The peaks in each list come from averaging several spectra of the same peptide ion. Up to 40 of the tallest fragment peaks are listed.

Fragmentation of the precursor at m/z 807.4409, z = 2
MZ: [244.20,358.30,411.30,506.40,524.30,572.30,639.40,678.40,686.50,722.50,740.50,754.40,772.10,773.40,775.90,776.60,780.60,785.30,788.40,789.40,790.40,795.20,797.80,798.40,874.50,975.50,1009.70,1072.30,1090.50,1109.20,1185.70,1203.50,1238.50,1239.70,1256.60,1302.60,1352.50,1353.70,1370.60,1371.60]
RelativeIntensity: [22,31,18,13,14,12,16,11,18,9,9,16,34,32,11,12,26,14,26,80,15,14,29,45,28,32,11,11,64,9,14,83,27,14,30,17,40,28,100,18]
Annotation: y2 +PK (244.20), y3 +N (358.30), y5 +TL (572.30), y6 +N (686.50), y7 +S (773.40), y8 +T (874.50), y9 +T (975.50), y10 +D (1090.50), y11 +L (1203.50), y12 +V (1302.60), b4 (411.30), b5 +L (524.30), b6 +D (639.40), b7 +T (740.50), b12 (1256.60), b13 +N (1370.60), y11-H2O (1185.70), b5-H2O (506.40), precursor-H2O++ (798.40), b13 M+1 (1371.60)
What it could be:
  TPLVLDTTSNTLNPK - 99%
Calculated mass: 1612.8672 Da; Matched intensity: 58%; Protein: Uncharacterized protein C16C9.05 (SPAC16C9.05, Q09819); Location: 296-310; Organism: Schizosaccharomyces pombe; Order taken from the database: T1-L3, T11-L12, P14-K15

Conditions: Source organism: Schizosaccharomyces pombe. Note that fragmentation was by CID. Low-resolution MS/MS; allow 0.5 m/z on fragment masses.